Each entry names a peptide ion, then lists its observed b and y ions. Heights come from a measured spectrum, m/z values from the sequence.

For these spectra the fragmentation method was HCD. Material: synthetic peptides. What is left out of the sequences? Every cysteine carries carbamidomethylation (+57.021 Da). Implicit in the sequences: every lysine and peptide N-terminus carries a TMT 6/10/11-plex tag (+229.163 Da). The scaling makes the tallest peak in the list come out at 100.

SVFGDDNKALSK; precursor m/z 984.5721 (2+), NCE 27
317.202	17	b1
376.276	41	y1
416.271	46	b2
463.308	36	y2
559.869	100	y6^2
563.339	23	b3
576.392	17	y3
617.382	80	y7^2
647.429	23	y4
703.406	26	y9^2
735.387	75	b5
753.422	25	b10^2
776.940	19	y10^2
826.475	14	y11^2
850.414	84	b6
1118.730	74	y6
1233.757	51	y7
1505.836	24	b10

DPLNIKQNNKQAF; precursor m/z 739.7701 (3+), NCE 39
166.086	3	y1
345.197	100	b1
442.250	8	b2
555.334	9	b3
570.363	8	b6^2
634.392	4	b7^2
669.377	21	b4
691.414	4	b8^2
718.425	4	y8^2
722.440	6	y4
748.435	4	b9^2
774.967	3	y9^2
782.461	7	b5
831.988	4	y10^2
836.483	5	y5
888.530	1	y11^2
937.057	16	y12^2
950.526	6	y6
1078.584	5	y7
1139.719	1	b6
1435.842	2	y8

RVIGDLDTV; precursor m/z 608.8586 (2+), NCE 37
118.086	4	y1
219.134	13	y2
328.226	1	b4^2
385.740	75	b5^2
442.282	5	b6^2
499.795	100	b7^2
550.319	14	b8^2
598.424	1	b3
655.445	1	b4
770.472	12	b5
883.556	2	b6
998.583	12	b7
1099.631	1	b8

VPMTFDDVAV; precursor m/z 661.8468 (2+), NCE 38
118.086	11	y1
189.123	23	y2
329.239	90	b1
426.291	3	b2
557.332	54	b3
658.380	74	b4
805.448	8	b5
920.475	11	b6
1035.502	100	b7
1134.570	3	b8

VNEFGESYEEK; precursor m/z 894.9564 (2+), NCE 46
329.239	100	b1
376.276	51	y1
443.282	87	b2
505.318	30	y2
572.324	80	b3
634.361	13	y3
719.393	23	b4
776.414	22	b5
797.424	8	y4
884.456	7	y5
905.457	22	b6
992.489	7	b7
1070.520	4	y7